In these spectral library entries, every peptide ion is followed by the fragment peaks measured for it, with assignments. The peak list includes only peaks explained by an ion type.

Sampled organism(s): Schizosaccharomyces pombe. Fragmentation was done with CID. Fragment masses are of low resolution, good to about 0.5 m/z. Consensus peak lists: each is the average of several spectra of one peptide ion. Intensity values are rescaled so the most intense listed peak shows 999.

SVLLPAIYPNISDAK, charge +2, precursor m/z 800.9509
1188.50   999 (y_11) | 907.50   314 (y_8) | 1189.60   268 (y_11 M+1) | 595.00   205 (y_11^2)
744.40   172 (y_7) | 413.40   109 (b_4) | 651.60   100 (y_12^2) | 694.50   97 (b_7)
908.40   82 (y_8 M+1) | 676.50   75 (b_7-H2O) | 300.30   75 (b_3) | 857.60   58 (b_8)
581.40   38 (b_6) | 385.40   37 (a_4) | 745.50   37 (y_7 M+1) | 563.50   34 (b_6-H2O)
395.30   33 (b_4-H2O) | 707.90   31 (y_13^2) | 1020.60   29 (y_9) | 1181.80   28 (b_11)
1091.60   27 (y_10) | 1301.80   25 (y_12)
Conf.: confident

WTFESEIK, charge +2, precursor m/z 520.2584
752.30   999 (y_6) | 260.20   239 (y_2 or a_2) | 753.40   218 (y_6 M+1) | 476.30   187 (y_4)
605.30   161 (y_5) | 288.00   147 (b_2) | 853.50   133 (y_7) | 242.10   77 (y_2-H2O)
762.30   64 (b_6-H2O) | 389.20   59 (y_3) | 780.30   53 (b_6) | 417.20   52 (b_3-H2O)
477.20   49 (y_4 M+1) | 854.50   47 (y_7 M+1) | 875.30   34 (b_7-H2O) | 371.20   32 (y_3-H2O)
Conf.: confident

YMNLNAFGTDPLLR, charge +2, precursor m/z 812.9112
771.50   999 (y_7) | 918.50   836 (y_8) | 498.30   620 (y_4) | 1103.50   420 (y_10)
837.30   397 (b_7-NH3) | 690.30   344 (b_6-NH3) | 989.40   316 (y_9) | 1127.40   302 (b_10)
613.40   295 (y_5) | 707.20   283 (b_6) | 854.30   210 (b_7) | 919.50   196 (y_8 M+1)
772.60   185 (y_7 M+1) | 804.10   157 (prec-H2O^2) | 714.40   146 (y_6) | 1104.50   130 (y_10 M+1)
636.30   116 (b_5) | 995.40   112 (b_9-NH3) | 691.30   102 (b_6-NH3 M+1) | 838.40   99 (b_7-NH3 M+1)
990.60   98 (y_9 M+1) | 1216.70   88 (y_11) | 409.10   87 (b_3) | 1128.30   86 (b_10 M+1)
614.30   78 (y_5 M+1) | 753.40   78 (y_7-H2O) | 522.10   77 (b_4)
Conf.: confident

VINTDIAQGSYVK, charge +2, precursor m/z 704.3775
695.50   999 (prec-H2O^2) | 752.40   709 (y_7) | 1195.50   498 (y_11) | 865.50   484 (y_8)
553.30   468 (y_5) | 681.40   392 (y_6) | 589.40   386 (y_11-H2O^2) | 980.50   315 (y_9)
656.30   211 (b_6) | 855.40   206 (b_8) | 543.30   201 (b_5) | 1261.50   186 (b_12)
682.40   185 (y_6 M+1) | 1081.50   177 (y_10) | 1196.60   165 (y_11 M+1) | 409.30   158 (y_3)
598.40   152 (y_11^2) | 639.40   134 (b_6-NH3) | 638.30   123 (b_6-H2O) | 866.50   123 (y_8 M+1)
753.40   118 (y_7 M+1) | 999.40   114 (b_10) | 496.40   113 (y_4) | 663.30   111 (y_6-H2O)
1244.60   89 (b_12-NH3) | 837.40   87 (b_8-H2O) | 1262.70   87 (b_12 M+1) | 727.30   82 (b_7)
912.50   80 (b_9) | 1243.50   78 (b_12-H2O) | 628.50   77 (a_6) | 554.40   74 (y_5 M+1)
657.30   69 (b_6 M+1) | 428.20   67 (b_4) | 1082.50   65 (y_10 M+1)
Conf.: confident